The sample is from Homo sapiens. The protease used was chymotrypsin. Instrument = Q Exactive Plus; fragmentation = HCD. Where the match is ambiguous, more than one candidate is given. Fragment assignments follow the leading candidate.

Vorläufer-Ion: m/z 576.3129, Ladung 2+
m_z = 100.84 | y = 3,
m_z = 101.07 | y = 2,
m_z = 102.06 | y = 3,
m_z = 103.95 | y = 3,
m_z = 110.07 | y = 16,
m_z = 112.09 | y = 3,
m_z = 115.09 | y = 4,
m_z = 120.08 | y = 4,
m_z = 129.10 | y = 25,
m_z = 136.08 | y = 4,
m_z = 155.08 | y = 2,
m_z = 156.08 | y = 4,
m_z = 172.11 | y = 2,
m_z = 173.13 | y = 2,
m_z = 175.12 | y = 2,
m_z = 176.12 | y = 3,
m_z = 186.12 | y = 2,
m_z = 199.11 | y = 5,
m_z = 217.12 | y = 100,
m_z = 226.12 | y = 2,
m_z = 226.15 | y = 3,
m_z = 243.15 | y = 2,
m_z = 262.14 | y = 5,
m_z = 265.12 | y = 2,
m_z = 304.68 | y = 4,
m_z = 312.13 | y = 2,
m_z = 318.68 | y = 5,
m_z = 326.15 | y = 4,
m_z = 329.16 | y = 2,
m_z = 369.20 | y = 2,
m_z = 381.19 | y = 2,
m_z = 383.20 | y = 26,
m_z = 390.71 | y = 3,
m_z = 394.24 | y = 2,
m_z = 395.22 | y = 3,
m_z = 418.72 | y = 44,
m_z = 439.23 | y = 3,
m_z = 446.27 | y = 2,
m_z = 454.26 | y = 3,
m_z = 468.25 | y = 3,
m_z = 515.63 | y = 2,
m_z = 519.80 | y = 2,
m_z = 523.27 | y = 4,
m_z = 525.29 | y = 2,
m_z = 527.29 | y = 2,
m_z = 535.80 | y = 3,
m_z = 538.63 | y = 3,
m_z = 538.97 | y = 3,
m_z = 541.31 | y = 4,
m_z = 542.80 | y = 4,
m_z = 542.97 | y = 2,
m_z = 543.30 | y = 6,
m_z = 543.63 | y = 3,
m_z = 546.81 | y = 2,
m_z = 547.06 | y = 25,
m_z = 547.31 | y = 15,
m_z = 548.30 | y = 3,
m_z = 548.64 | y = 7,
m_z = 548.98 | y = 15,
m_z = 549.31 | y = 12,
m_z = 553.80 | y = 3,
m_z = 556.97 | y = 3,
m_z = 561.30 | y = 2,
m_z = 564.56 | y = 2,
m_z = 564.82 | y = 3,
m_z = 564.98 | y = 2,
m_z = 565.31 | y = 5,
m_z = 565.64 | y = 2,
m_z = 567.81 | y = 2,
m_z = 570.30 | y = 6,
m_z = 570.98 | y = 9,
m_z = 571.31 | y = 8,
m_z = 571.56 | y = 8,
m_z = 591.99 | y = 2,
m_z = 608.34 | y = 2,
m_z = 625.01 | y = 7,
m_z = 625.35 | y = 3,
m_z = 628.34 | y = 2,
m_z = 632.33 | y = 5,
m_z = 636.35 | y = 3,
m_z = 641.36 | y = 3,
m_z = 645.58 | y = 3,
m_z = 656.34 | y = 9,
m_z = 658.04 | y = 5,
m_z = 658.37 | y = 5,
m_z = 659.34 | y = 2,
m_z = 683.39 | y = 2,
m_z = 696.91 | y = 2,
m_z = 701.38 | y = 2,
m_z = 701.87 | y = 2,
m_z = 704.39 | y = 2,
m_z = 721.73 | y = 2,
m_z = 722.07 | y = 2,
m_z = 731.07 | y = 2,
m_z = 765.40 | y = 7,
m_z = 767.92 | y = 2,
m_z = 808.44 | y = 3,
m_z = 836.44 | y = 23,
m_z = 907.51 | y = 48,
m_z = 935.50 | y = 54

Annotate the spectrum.
217.12 is y(2) +PT, 395.22 is b(3) +RTH, 523.27 is b(4) +Q, 636.35 is b(5) +I, 318.68 is b(5)^2, 765.40 is b(6) +E, 383.20 is b(6)^2, 836.44 is b(7) +A, 418.72 is b(7)^2, 935.50 is b(8) +V, 468.25 is b(8)^2, 102.06 is y(1)-18, 199.11 is y(2)-18, 808.44 is a(7), 907.51 is a(8), 101.07 is immonium Q, 110.07 is immonium H, 112.09 is immonium R-17

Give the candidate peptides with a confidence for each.
RTHQIEAVPT (very high)

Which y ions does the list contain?
y2.